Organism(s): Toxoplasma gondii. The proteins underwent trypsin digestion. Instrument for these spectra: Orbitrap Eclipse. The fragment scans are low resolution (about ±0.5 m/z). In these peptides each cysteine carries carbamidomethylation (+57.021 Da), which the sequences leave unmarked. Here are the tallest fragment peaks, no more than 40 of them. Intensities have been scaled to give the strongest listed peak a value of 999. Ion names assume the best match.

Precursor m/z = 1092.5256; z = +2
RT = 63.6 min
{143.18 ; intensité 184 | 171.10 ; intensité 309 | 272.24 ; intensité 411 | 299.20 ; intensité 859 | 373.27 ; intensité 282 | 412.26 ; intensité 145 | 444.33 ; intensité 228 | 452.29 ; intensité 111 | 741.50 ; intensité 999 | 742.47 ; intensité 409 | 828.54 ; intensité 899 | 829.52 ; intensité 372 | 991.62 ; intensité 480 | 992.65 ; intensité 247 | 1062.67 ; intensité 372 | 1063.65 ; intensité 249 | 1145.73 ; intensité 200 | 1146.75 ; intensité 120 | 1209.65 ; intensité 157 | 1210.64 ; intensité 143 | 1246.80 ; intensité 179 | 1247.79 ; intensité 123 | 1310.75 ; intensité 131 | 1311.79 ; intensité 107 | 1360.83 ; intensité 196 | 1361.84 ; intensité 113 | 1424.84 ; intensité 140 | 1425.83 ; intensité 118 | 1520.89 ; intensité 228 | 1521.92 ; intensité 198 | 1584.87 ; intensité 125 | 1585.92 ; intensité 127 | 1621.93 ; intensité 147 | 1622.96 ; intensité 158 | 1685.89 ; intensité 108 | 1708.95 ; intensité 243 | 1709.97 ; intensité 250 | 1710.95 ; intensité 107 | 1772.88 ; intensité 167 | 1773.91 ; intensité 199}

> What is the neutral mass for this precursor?
2183.037 Da, from (m/z − 1.00728) × 2.

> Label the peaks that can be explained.
y2 +PR 272.24, y3 +T 373.27, y4 +A 444.33, y7 +PSL 741.50, y8 +S 828.54, y9 +Y 991.62, y10 +A 1062.67, y11 +M(ox) 1209.65, y12 +T 1310.75, y13 +N 1424.84, y14 +C 1584.87, y15 +T 1685.89, y16 +S 1772.88, b2 +GL 171.10, b3 +Q 299.20, b4 +I 412.26, a2 143.18, y7+i 742.47, y8+i 829.52, y9+i 992.65, y10+i 1063.65, y11+i 1210.64, y12+i 1311.79, y13+i 1425.83, y14+i 1585.92, y16+i 1773.91

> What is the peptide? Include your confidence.
GLQISTCNTM(ox)AYSPSLATPR (0.99)

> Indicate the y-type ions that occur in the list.
y2, y3, y4, y7, y8, y9, y10, y11, y12, y13, y14, y15 and y16.

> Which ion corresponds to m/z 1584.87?
m/z 1584.87 is identified as y14, representing the last 14 residues (CNTMAYSPSLATPR), charge 1+.